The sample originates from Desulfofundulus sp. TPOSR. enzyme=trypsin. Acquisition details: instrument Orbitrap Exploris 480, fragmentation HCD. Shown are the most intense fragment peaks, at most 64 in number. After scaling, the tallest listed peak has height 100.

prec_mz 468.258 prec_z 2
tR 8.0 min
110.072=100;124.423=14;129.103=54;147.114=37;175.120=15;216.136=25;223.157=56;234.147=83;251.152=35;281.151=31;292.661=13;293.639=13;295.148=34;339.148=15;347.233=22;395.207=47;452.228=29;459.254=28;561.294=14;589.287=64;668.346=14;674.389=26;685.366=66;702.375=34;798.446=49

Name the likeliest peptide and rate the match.
HLNSHISK
Match confidence: firm, 99%
Alternatives: none

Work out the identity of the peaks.
110.07 [immonium H], 234.15 [y2], 685.37 [y6], 589.29 [b5], 223.16 [a2], 129.10 [y1-H2O], 798.45 [y7], 395.21 [b7++], 147.11 [y1], 251.15 [b2], 295.15 [b5++], 702.38 [b6], 452.23 [b4], 459.25 [precursor-H2O++], 216.14 [y2-H2O], 347.23 [y3], 668.35 [y6-NH3], 561.29 [a5]

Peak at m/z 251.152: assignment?
Peak at m/z 251.152, assigned b2: the first 2 residues (HL), charge 1+.

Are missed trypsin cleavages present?
Missed sites: 0.

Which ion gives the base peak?
The peak at m/z 110.072 comes from immonium H, that is, the immonium ion of histidine.

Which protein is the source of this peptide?
Molybdopterin-dependent oxidoreductase (GFC01_11340, A0A6N7ISD0, Desulfofundulus thermobenzoicus), residues 122 to 129; the same sequence is also encoded elsewhere (other genes: 1).